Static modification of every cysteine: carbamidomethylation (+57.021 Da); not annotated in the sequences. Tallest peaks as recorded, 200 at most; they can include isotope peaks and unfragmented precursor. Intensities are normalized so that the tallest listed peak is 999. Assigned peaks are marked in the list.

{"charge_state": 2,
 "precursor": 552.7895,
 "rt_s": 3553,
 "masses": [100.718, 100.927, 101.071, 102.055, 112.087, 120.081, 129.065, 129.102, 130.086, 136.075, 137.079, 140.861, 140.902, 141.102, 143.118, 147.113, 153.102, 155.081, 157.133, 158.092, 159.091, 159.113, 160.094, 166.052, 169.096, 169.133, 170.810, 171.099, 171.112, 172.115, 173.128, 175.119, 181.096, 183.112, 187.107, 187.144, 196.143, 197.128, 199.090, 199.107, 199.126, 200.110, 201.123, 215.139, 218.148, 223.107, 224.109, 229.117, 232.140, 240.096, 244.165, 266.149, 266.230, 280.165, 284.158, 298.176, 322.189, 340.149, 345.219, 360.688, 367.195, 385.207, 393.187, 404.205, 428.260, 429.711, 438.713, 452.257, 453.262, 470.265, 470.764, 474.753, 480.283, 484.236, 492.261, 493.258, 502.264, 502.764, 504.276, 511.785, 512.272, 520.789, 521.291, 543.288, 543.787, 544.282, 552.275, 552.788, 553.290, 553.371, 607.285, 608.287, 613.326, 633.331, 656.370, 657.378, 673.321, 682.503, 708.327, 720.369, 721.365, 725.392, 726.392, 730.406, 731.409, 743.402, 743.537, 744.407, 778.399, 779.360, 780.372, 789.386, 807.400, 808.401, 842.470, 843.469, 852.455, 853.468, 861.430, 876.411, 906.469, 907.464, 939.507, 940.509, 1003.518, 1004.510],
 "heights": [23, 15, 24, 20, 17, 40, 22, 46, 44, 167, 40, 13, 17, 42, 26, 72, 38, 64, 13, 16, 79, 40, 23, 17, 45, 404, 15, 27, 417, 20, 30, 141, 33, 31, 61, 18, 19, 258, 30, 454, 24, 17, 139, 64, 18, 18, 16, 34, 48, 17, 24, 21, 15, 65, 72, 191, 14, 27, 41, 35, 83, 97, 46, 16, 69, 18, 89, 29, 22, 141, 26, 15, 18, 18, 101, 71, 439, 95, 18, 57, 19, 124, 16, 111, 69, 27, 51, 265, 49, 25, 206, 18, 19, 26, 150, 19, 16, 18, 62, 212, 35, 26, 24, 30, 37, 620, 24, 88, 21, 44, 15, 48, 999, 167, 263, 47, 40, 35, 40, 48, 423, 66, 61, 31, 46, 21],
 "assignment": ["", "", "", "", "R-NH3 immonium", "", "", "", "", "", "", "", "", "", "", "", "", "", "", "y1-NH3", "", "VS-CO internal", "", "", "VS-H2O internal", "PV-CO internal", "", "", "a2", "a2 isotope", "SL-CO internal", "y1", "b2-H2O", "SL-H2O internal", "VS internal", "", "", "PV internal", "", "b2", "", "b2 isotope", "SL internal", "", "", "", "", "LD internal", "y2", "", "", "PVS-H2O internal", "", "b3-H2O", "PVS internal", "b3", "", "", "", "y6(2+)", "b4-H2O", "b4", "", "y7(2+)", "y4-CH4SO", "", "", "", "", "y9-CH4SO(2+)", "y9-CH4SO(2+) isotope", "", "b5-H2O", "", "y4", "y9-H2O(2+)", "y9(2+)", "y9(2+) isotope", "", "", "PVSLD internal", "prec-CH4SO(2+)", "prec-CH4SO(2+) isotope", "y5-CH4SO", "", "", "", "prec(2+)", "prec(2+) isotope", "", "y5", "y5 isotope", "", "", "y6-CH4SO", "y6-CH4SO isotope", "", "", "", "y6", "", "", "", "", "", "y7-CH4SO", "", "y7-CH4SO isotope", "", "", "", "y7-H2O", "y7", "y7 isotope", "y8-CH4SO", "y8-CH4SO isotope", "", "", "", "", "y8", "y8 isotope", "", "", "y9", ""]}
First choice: TPVSLDM[+15.9949]LGR (prob. 99%)
Modifications: oxidation on M7; Formula: C46H81N13O16S; Calculated monoisotopic mass: 1103.5645 Da; Matched intensity: 76%; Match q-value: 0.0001; Measured neutral mass: 1103.564 Da; Residues the ladder does not order: M7-L8

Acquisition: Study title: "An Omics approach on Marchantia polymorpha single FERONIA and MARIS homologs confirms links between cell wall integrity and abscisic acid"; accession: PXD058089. Origin (species): Marchantia polymorpha. Experimental condition: run type: fraction series; material: thallus with rhizoids; pooled conditions: Tak-1, Tak-2, Mpfer-1, Mpmri-1; extract: strong cation exchange fractionation; fraction: SCX fraction 5. Cleaved with trypsin. Measured on Q Exactive Plus (HCD).